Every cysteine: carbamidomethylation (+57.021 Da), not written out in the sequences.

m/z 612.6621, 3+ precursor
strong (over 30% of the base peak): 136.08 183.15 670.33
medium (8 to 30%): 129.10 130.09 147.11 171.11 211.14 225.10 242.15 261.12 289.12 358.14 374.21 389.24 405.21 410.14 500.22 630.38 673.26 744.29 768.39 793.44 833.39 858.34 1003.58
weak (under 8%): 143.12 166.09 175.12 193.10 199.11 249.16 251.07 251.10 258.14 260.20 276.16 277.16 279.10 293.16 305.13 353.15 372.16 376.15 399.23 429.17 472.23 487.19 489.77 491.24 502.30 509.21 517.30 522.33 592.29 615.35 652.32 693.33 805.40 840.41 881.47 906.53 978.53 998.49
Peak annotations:
mz,ion
147.11,y1 +K
276.16,y2 +E
389.24,y3 +L
517.30,y4 +Q
630.38,y5 +L
793.44,y6 +Y
906.53,y7 +I
1003.58,y8 +P
502.30,y8++
225.10,b2 +HS
353.15,b3 +Q
670.33,b6 +FIG
833.39,b7 +Y
129.10,y1-H2O
130.09,y1-NH3
258.14,y2-H2O
652.32,b6-H2O
805.40,a7
143.12,internal-IG-CO
171.11,internal-IG
183.15,internal-PI-CO
211.14,internal-PI
242.15,internal-LQ
249.16,internal-IY-CO
261.12,internal-YP
277.16,internal-IY
374.21,internal-YPI
405.21,internal-YLQ
615.35,internal-PIYLQ
136.08,Y immonium
Plausible peptides:
- HSQFIGYPIYLQLEK - 0.99
Elemental formula: C88H130N20O23 | Matched intensity: 66% | Residues the ladder does not order: H1-S2, F4-G6

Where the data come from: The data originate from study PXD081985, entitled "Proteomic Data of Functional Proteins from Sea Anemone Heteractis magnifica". The sample: organism: Heteractis magnifica; material: tentacle tissue. Digest: trypsin. Measured on Q Exactive (HCD).